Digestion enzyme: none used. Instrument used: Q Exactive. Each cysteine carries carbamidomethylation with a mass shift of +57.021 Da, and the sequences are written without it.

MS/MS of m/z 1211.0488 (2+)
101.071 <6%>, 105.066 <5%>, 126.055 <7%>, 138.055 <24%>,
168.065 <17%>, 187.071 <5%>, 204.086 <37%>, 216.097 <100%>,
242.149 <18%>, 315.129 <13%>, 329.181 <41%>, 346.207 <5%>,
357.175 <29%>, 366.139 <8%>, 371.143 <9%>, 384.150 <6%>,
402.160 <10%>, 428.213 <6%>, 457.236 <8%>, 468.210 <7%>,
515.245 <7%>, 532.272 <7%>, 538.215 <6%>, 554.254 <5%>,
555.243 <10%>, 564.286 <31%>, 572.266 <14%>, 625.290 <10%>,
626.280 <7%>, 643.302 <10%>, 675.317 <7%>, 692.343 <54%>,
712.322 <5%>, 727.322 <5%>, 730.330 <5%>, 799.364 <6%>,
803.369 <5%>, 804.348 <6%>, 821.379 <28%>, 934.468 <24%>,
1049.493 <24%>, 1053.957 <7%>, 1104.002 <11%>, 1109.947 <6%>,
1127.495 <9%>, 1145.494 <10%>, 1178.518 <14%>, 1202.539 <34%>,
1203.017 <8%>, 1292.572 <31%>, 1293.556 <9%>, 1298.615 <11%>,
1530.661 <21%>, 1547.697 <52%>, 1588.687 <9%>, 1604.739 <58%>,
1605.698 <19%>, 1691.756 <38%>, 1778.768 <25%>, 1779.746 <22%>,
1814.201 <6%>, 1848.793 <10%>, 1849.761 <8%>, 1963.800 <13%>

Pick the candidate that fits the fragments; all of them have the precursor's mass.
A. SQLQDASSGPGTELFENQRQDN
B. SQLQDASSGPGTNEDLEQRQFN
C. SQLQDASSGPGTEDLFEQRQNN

B, SQLQDASSGPGTNEDLEQRQFN. A count of matched b and y ions gives 11 for A, 16 for B and 11 for C.

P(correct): 99%
Assigned peaks:
564.286  y4
692.343  y5
821.379  y6
934.468  y7
1049.493  y8
1178.518  y9
1292.572  y10
1547.697  y13
1604.739  y14
1691.756  y15
1778.768  y16
216.097  b2
329.181  b3
457.236  b4
572.266  b5
643.302  b6
730.330  b7
675.317  y5-NH3
803.369  y6-H2O
804.348  y6-NH3
1530.661  y13-NH3
554.254  b5-H2O
555.243  b5-NH3
625.290  b6-H2O
626.280  b6-NH3
712.322  b7-H2O
799.364  b8-H2O
1202.539  precursor-NH3++
187.071  int. DA
242.149  int. QL
315.129  int. QDA
357.175  int. LQD
402.160  int. QDAS
428.213  int. LQDA
101.071  imm(Q)